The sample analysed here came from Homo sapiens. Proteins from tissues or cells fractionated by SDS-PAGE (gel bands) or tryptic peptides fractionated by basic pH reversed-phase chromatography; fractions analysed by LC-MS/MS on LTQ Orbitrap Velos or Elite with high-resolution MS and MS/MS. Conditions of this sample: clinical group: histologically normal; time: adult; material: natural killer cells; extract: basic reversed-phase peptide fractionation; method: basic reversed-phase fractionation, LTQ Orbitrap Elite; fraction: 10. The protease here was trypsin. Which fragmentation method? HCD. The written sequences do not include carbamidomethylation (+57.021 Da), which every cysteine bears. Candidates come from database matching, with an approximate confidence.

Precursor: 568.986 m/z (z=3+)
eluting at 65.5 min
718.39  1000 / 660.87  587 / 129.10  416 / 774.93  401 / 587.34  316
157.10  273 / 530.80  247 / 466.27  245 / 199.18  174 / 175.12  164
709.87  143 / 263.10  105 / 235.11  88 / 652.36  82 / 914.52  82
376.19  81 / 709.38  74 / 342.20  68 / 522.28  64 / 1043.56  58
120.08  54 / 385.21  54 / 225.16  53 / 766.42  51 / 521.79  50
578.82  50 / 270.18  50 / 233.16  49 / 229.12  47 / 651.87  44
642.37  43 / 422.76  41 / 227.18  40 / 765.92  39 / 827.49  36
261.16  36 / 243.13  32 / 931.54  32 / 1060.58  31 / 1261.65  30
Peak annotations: y12++ = 718.39, y11++ = 660.87, a1 = 129.10, y13++ = 774.93, y10++ = 587.34, b1 = 157.10, y9++ = 530.80, y8++ = 466.27, y1 = 175.12, y12-NH3++ = 709.87, int DF = 263.10, int DF-CO = 235.11, y11-NH3++ = 652.36, y8-NH3 = 914.52, int IDF = 376.19, y12-H2O++ = 709.38, y9-NH3++ = 522.28, y9-NH3 = 1043.56, F immonium = 120.08, b3 = 385.21, y13-NH3++ = 766.42, y9-H2O++ = 521.79, y10-NH3++ = 578.82, b2 = 270.18, int FL-CO = 233.16, int ID = 229.12, y11-H2O++ = 651.87, y5-NH3 = 642.37, y7++ = 422.76, b13++ = 765.92, y7-NH3 = 827.49, int FL = 261.16, int LE = 243.13, y8 = 931.54, y9 = 1060.58, b11 = 1261.65
Putative IDs:
1. (carb)-LIDFLESGKTNLRR: 0.99
Mods: carbamylation on the N-terminus
Calculated monoisotopic mass: 1703.9319 Da
Bond coverage: 9 of 13
Measured neutral mass: 1703.936 Da